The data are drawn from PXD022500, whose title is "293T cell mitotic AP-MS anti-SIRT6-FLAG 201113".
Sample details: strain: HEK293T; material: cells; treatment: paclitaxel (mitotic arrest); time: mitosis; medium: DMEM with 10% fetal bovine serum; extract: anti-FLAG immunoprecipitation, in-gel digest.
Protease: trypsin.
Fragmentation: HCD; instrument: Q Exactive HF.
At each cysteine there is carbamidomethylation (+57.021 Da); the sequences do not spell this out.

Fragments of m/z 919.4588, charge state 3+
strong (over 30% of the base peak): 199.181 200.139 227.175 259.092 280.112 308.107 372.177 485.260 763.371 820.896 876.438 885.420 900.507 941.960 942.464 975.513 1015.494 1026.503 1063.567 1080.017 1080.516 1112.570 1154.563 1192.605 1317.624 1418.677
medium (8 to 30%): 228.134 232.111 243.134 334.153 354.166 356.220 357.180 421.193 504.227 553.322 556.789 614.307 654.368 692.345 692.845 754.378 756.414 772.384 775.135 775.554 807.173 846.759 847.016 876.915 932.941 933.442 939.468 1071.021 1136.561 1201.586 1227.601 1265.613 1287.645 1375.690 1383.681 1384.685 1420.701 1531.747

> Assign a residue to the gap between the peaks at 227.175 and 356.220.
Delta = 129.045; match: glutamate (E) (residue mass 129.043).

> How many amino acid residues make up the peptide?
It has 24 residues.

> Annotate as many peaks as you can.
553.322  y4
654.368  y5
975.513  y8
1112.570  y9
556.789  y9(2+)
1227.601  y10
614.307  y10(2+)
1383.681  y12
692.345  y12(2+)
820.896  y15(2+)
885.420  y16(2+)
941.960  y17(2+)
1015.494  y18(2+)
1080.017  y19(2+)
1136.561  y20(2+)
1265.613  y22(2+)
227.175  b2
356.220  b3
485.260  b4
876.915  y16-17(2+)
933.442  y17-17(2+)
1071.021  y19-18(2+)
199.181  a2
354.166  internal LEE-18
357.180  internal AEGV
372.177  internal LEE
692.845  y12(2+) isotope
942.464  y17(2+) isotope
1080.516  y19(2+) isotope
1384.685  y12 isotope

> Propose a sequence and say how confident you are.
LLEEIEFLEGAEGVDHPSHTLQHR
Certainty: almost certain, 99%